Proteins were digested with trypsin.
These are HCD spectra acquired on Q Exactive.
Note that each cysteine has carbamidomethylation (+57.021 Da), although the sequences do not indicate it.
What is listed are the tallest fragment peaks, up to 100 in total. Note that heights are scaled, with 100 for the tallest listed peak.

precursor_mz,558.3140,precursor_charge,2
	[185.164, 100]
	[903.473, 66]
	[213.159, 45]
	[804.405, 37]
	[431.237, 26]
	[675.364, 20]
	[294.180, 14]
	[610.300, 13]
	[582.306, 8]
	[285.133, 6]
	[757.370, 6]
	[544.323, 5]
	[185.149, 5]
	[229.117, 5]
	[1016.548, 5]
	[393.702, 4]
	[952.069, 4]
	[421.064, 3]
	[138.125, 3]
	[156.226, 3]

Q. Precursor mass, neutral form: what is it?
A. Take the m/z, subtract 1.00728, multiply what remains by 2, and you get 1114.613 Da.

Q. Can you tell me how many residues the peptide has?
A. 9 amino acid residues.

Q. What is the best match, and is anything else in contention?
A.
1. VIVEMIHFK - very high

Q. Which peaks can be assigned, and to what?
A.
mz,ion
185.164,a2
213.159,b2
229.117,int(VE)
285.133,int(HF)
294.180,y2
393.702,y6-18^2+
431.237,y3
544.323,y4
675.364,y5
804.405,y6
903.473,y7
1016.548,y8